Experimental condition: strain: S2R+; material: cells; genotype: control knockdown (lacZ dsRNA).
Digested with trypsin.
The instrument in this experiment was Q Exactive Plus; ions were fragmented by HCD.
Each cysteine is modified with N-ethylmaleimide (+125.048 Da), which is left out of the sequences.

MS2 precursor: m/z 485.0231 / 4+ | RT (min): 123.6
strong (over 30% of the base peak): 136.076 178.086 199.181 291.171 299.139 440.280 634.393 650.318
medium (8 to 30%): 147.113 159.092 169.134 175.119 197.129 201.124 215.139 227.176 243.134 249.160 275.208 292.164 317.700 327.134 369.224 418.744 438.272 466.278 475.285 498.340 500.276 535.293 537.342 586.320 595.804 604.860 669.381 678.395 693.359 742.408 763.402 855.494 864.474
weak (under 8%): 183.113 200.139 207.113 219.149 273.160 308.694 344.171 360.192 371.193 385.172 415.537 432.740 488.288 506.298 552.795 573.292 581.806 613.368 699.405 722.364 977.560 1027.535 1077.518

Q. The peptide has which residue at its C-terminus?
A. Lysine, symbol K.

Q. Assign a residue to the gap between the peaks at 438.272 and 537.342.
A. The residue matching the gap of 99.070 is valine (V), residue mass 99.068.

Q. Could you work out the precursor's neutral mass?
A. Computed: 1936.063 Da. Method: (m/z − 1.00728) × 4.

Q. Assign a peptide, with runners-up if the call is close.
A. YYWGHKEILIPVYKK
Probability correct: 0.99

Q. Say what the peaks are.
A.
147.113,y1
275.208,y2
438.272,y3
537.342,y4
634.393,y5
317.700,y5^2
327.134,b2
1077.518,b8
595.804,b9^2
299.139,a2
360.192,int. PVY
488.288,int. PVYK
136.076,imm. Y
159.092,imm. W

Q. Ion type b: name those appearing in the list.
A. b2, b8 and b9.

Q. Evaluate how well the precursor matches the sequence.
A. Referenced to the computed m/z of 485.0225, the error is +1.1 ppm.

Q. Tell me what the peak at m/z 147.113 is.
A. The signal at m/z 147.113 is annotated y1: the last residue (K), charge 1+.

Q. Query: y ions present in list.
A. y1, y2, y3, y4 and y5.